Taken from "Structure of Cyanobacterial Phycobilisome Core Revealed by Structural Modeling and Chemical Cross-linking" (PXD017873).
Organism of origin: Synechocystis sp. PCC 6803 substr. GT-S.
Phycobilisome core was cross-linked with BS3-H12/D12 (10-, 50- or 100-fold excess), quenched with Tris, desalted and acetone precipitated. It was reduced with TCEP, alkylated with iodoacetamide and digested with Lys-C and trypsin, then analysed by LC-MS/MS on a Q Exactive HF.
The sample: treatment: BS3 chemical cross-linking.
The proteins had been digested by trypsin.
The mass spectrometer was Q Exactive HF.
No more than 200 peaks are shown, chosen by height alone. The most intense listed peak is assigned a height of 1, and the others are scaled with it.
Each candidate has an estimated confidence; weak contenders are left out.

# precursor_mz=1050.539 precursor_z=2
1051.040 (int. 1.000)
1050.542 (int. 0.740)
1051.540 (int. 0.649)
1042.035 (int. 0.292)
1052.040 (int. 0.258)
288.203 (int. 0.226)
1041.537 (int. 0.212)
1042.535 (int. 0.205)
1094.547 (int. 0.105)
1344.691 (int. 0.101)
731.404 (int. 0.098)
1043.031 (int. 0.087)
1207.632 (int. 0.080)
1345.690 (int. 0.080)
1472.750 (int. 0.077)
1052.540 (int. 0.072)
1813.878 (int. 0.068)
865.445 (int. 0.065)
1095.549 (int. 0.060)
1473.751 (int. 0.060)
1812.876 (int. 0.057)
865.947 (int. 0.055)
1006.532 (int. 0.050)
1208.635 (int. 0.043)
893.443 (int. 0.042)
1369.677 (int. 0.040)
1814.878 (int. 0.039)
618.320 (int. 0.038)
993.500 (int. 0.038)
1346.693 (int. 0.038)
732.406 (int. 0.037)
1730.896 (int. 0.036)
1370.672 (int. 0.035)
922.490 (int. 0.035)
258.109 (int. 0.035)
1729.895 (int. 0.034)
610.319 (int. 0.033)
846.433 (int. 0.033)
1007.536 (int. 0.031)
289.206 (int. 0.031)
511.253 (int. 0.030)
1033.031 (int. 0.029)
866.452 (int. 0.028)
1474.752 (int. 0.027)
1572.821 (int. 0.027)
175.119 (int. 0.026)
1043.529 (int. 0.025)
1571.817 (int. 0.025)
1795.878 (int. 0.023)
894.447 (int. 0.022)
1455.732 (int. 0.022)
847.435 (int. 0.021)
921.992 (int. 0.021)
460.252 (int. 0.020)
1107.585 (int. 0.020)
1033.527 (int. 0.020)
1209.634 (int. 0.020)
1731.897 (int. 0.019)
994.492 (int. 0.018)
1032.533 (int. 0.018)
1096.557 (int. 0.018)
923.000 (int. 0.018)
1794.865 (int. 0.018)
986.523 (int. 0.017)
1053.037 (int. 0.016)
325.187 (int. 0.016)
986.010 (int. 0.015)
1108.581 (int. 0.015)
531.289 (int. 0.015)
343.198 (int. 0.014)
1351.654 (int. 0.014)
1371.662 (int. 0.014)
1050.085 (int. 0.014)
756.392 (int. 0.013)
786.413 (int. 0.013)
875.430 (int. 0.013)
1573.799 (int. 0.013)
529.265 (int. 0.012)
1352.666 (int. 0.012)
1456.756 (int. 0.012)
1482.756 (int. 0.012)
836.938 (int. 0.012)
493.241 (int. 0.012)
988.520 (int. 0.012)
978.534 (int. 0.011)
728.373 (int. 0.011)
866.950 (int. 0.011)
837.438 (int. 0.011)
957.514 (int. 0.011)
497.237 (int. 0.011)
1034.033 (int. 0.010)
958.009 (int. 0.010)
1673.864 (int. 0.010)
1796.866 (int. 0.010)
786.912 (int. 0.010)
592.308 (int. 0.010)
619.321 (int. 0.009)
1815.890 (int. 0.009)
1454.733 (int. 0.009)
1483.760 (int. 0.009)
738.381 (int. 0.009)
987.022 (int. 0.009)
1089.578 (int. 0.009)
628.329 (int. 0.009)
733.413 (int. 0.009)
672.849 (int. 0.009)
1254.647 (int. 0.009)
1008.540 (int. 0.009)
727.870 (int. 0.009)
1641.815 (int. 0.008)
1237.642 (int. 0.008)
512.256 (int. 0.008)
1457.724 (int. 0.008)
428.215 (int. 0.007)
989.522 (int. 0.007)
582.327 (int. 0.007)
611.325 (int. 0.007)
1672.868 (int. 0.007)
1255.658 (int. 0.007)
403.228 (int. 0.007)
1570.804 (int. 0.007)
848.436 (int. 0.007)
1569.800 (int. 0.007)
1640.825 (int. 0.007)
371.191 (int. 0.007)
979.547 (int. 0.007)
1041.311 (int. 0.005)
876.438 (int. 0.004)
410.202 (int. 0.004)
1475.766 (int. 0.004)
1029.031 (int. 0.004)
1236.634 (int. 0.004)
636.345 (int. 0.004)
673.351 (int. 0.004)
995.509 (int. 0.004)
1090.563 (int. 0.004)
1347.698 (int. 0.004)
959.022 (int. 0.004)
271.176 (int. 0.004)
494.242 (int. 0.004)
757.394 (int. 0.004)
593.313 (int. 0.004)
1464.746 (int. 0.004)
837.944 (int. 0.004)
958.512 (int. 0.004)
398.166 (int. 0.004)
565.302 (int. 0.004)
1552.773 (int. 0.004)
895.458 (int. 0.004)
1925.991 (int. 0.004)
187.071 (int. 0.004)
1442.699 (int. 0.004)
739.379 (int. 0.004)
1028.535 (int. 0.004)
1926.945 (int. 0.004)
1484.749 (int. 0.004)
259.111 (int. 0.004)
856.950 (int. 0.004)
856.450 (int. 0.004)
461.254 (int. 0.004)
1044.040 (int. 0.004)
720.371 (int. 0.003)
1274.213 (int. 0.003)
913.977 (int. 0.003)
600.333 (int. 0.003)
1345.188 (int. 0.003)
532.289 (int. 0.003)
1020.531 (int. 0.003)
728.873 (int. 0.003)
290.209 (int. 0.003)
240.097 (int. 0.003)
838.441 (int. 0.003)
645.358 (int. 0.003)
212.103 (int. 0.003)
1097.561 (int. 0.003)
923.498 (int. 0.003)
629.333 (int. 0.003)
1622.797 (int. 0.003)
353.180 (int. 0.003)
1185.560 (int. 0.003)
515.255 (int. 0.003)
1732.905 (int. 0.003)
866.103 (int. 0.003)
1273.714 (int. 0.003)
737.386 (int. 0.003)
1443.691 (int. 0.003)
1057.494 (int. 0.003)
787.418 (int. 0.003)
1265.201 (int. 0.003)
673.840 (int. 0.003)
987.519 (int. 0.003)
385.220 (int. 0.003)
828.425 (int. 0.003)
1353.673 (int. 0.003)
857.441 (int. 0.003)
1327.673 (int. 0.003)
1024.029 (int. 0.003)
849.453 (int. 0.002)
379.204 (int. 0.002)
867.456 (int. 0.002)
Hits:
- EGAIGTVQHLTFDLSAGDLR (99%)
Modified residues: none; Monoisotopic mass: 2099.0647 Da; Bond coverage: 19 of 19; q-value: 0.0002
Labelled peaks:
prec^2+i	1051.040
prec^2	1050.542
prec^2+2i	1051.540
prec-18^2+i	1042.035
prec^2+3i	1052.040
y2	288.203
prec-18^2	1041.537
prec-18^2+2i	1042.535
y10	1094.547
y12	1344.691
y7	731.404
prec-18^2+3i	1043.031
y11	1207.632
y12+i	1345.690
y13	1472.750
b18+i	1813.878
y16^2	865.445
y10+i	1095.549
y13+i	1473.751
b18	1812.876
y16^2+i	865.947
b10	1006.532
y11+i	1208.635
b9	893.443
b13	1369.677
b18+2i	1814.878
y6	618.320
y9	993.500
y12+2i	1346.693
y7+i	732.406
y16+i	1730.896
b13+i	1370.672
y17^2+i	922.490
b3	258.109
y16	1729.895
b7-18	610.319
y8	846.433
b10+i	1007.536
y2+i	289.206
b6-18	511.253
y16^2+2i	866.452
y13+2i	1474.752
y14+i	1572.821
y1	175.119
y14	1571.817
b18-18+i	1795.878
b9+i	894.447
y13-17	1455.732
y8+i	847.435
y17^2	921.992
y4	460.252
b11	1107.585
y11+2i	1209.634
y16+2i	1731.897
y10+2i	1096.557
y17^2+2i	923.000
b18-18	1794.865
y19^2	986.010
b11+i	1108.581
y5	531.289
a4	343.198
b13-18	1351.654
b8	756.392
y14^2	786.413
b9-18	875.430
b6	529.265
b13-18+i	1352.666
b14	1482.756
y15^2	836.938
b10-18	988.520
a10	978.534
y13-17^2	728.373
y16^2+3i	866.950
y15^2+i	837.438
y18^2	957.514
y18^2+i	958.009
y15+i	1673.864
y14^2+i	786.912
y6+i	619.321
b18+3i	1815.890
y13-18	1454.733
b14+i	1483.760
b8-18	738.381
b11-18	1089.578
b7	628.329
y7+2i	733.413
y12^2	672.849
b12	1254.647
b10+2i	1008.540
y13-18^2	727.870
b16+i	1641.815
b6-18+i	512.256
b5	428.215
b10-18+i	989.522
b7-18+i	611.325
y15	1672.868
b12+i	1255.658
y3	403.228
b15+i	1570.804
y8+2i	848.436
b15	1569.800
b16	1640.825
b4	371.191
b9-18+i	876.438
b5-18	410.202
y13+3i	1475.766
b12-18	1236.634
y12^2+i	673.351
b11-17	1090.563
y12+3i	1347.698
y18^2+3i	959.022
y2-17	271.176
b8+i	757.394
b14-18	1464.746
y15^2+2i	837.944
y18^2+2i	958.512
b15-17	1552.773
b9+2i	895.458
b2	187.071
b8-18+i	739.379
b3+i	259.111
y16-18^2+i	856.950
y16-18^2	856.450
y4+i	461.254
a7	600.333
y5+i	532.289
y13-17^2+i	728.873
y2+2i	290.209
b3-18	240.097
y15^2+3i	838.441
y10+3i	1097.561
y17^2+3i	923.498
b7+i	629.333
b4-18	353.180
y16+3i	1732.905
y14^2+2i	787.418
y3-18	385.220
y8-18	828.425
b13-18+2i	1353.673
y12-17	1327.673